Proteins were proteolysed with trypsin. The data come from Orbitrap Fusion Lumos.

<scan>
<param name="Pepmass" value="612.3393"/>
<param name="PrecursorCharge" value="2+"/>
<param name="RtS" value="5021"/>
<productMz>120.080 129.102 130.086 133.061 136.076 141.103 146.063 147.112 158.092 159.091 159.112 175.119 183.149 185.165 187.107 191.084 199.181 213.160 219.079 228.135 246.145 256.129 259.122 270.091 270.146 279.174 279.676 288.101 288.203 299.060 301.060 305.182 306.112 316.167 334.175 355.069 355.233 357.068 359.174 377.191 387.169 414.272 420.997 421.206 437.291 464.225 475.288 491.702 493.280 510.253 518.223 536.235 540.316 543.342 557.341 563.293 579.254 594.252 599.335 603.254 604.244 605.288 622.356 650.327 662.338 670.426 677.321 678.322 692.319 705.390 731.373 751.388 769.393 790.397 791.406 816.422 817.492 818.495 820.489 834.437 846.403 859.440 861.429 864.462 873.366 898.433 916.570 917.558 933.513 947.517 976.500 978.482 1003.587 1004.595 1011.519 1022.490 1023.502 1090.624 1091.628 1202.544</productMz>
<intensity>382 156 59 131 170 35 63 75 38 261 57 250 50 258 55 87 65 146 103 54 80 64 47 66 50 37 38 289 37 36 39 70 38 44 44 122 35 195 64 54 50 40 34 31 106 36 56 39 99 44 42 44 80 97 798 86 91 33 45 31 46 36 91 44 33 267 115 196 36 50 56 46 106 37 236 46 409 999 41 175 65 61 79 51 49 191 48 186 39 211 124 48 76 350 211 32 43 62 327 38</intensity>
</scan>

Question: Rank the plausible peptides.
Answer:
* VLLEM(+15.99)FGISAK (confident)

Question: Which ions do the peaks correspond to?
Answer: 120.080: imm. F | 129.102: y1-H2O | 130.086: y1-NH3 | 147.112: y1 | 185.165: a2 | 213.160: b2 | 305.182: y3 | 475.288: y5 | 622.356: y6 | 705.390: y7-CH4SO | 731.373: b6-H2O | 769.393: y7 | 834.437: y8-CH4SO | 898.433: y8 | 947.517: y9-CH4SO | 1011.519: y9

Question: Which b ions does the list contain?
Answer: b2.

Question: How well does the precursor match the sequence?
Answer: Taking 612.3388 as the calculated m/z, the error equals +0.7 ppm.